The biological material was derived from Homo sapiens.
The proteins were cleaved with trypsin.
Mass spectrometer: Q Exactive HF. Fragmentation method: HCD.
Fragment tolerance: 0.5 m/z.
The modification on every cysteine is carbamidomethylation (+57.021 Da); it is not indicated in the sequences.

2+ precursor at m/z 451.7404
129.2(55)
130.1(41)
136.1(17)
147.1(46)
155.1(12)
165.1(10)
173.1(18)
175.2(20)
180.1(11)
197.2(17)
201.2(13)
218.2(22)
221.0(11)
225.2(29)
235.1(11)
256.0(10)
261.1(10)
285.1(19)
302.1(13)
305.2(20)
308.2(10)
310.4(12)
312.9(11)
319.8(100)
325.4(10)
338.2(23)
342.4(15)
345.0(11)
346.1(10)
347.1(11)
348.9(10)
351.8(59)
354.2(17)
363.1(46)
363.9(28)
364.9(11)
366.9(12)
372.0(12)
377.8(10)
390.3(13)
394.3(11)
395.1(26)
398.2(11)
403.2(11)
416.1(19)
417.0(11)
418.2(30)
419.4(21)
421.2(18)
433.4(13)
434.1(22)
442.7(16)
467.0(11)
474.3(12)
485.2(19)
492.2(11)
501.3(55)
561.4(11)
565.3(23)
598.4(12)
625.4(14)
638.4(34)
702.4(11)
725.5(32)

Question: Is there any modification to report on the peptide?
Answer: Yes, it is modified: oxidation on M4.

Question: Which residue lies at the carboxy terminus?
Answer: Lysine (K).

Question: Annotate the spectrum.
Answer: 147.1: y1; 218.2: y2; 305.2: y3; 418.2: y4; 565.3: y5; 702.4: y6; 351.8: y6^2; 201.2: b2; 338.2: b3; 485.2: b4; 129.2: y1-H2O; 173.1: a2; 442.7: p-H2O^2

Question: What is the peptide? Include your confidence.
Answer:
1. LSHM(ox)LSAK (0.99)